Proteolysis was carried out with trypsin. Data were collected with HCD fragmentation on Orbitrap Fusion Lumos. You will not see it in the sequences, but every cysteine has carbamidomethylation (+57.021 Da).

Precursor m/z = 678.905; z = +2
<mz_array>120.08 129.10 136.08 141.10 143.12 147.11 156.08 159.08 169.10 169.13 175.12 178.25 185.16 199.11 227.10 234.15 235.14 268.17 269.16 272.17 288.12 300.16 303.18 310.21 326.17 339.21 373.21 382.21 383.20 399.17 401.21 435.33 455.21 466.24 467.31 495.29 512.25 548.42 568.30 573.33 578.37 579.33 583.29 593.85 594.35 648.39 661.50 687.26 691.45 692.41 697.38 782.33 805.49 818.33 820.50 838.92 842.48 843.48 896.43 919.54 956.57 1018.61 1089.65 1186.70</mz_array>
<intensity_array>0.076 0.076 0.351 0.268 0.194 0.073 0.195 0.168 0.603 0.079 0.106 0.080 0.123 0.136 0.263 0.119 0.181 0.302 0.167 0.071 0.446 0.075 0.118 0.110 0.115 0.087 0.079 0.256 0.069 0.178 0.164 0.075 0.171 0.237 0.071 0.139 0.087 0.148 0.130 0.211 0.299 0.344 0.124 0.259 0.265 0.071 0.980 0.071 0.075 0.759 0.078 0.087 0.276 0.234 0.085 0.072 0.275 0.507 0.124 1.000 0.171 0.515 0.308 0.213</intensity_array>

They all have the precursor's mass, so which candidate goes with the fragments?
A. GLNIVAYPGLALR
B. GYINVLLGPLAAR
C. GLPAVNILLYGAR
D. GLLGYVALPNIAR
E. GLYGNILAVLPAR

Answer C: GLPAVNILLYGAR. Matched fragment ions of the b and y series: 3 for A, 1 for B, 13 for C, 3 for D and 3 for E.

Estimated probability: 0.99
Annotated peaks: imm(Y) at 136.08, a2 at 143.12, y1 at 175.12, b3 at 268.17, y3 at 303.18, b4 at 339.21, PAVN internal at 382.21, y4 at 466.24, PAVNI internal at 495.29, y5 at 579.33, y11++ at 593.85, y11++ 13C at 594.35, y6 at 692.41, y7 at 805.49, y8 at 919.54, y9 at 1018.61, y10 at 1089.65, y11 at 1186.70